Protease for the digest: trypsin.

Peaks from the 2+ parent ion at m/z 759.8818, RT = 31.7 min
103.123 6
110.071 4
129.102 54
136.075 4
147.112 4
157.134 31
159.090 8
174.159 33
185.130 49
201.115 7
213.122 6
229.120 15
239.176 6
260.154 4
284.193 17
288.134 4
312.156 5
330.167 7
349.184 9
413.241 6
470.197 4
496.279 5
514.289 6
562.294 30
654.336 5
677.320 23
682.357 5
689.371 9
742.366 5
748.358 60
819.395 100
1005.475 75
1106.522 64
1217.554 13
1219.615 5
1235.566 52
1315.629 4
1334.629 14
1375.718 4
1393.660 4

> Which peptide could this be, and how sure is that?
ALVETWAADNVSSR
Conf.: secure, 99%

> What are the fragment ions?
157.134  a2+
159.090  W immonium
185.130  b2+
229.120  internal VE
284.193  b3+
288.134  internal TW
312.156  internal VET-H2O
330.167  internal VET
349.184  y3+
413.241  b4+
496.279  b5-H2O+
514.289  b5+
562.294  y5+
677.320  y6+
682.357  b6-H2O+
748.358  y7+
819.395  y8+
1005.475  y9+
1106.522  y10+
1217.554  y11-H2O+
1235.566  y11+
1334.629  y12+

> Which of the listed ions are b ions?
b2, b3, b4 and b5.